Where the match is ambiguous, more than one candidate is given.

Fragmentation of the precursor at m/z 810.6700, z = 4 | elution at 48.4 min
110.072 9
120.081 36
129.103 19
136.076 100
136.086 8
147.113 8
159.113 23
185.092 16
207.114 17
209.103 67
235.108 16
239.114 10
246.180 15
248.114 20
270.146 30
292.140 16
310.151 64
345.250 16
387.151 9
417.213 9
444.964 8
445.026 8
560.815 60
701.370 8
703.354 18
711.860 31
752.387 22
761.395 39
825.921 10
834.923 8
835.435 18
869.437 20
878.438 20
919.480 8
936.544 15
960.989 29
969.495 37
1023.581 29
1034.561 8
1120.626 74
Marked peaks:
ion	m/z
imm H	110.07
imm F	120.08
y1-H2O	129.10
imm Y	136.08
y1	147.11
internal PS	185.09
internal FS-CO	207.11
b2	209.10
internal FS	235.11
internal HT	239.11
y2	246.18
b3-H2O	292.14
b3	310.15
y3	345.25
internal PSSD	387.15
y10^2	560.82
b15-NH3^2	703.35
b15^2	711.86
b16-H2O^2	752.39
b16^2	761.40
b17-H2O^2	825.92
b17^2	834.92
y23^3	835.44
b18-H2O^2	869.44
b18^2	878.44
b19-NH3^2	919.48
y8	936.54
b20-H2O^2	969.50
y9	1023.58
y10	1120.63
Top candidate: AHTPSVAASSQARSAVFSVTYPSSDIYLVVK selected as M+1
Confidence: very likely, 90%
Modifications: none
Formula: C145H228N38O46
Calculated mass: 3237.6670 Da
Source protein: Dedicator of cytokinesis protein 8 (DOCK8, Q8NF50)
Taxon: Homo sapiens

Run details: organism=Homo sapiens. For digestion, trypsin was used. Fragmentation = HCD.